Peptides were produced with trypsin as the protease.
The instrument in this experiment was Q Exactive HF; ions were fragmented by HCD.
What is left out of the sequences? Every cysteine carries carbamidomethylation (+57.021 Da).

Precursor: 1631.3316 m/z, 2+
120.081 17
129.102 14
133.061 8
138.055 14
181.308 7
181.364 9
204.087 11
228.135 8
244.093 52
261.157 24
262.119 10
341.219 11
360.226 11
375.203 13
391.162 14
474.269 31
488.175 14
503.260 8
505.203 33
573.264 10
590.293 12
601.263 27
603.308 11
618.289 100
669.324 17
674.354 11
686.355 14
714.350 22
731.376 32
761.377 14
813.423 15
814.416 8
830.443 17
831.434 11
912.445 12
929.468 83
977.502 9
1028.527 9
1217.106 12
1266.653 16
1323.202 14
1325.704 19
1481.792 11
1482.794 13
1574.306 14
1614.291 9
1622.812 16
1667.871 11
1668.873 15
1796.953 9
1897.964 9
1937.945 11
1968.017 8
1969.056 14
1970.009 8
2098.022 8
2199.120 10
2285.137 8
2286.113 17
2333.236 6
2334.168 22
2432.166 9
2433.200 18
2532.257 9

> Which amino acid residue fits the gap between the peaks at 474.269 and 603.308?
Between the peaks lies a gap of 129.039, matching glutamate (E), for which the residue mass is 129.043.

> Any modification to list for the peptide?
No modification to report.

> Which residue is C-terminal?
Lysine, symbol K.

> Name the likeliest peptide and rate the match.
- DQFNLIVFSTEATQWRPSLVPASAENVNK, high, 99%

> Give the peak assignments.
618.289 b5, 929.468 y9, 244.093 b2, 505.203 b4, 731.376 b6, 474.269 y4, 601.263 b5-17, 261.157 y2, 714.350 b6-17, 1325.704 y13, 120.081 immonium F, 830.443 b7, 1622.812 precursor-17^2, 1668.873 y15 iso1, 813.423 b7-17, 761.377 y7, 391.162 b3, 488.175 b4-17, 129.102 y1-18, 1482.794 y14 iso1, 375.203 internal FNL, 590.293 a5, 912.445 y9-17, 341.219 internal NLI, 603.308 y5, 360.226 y3, 1481.792 y14, 674.354 y6, 1667.871 y15, 262.119 internal FN, 1028.527 y10, 977.502 b8, 2285.137 y21, 228.135 internal NL, 503.260 internal QFNL, 1968.017 y18, 814.416 y8-18, 2333.236 b20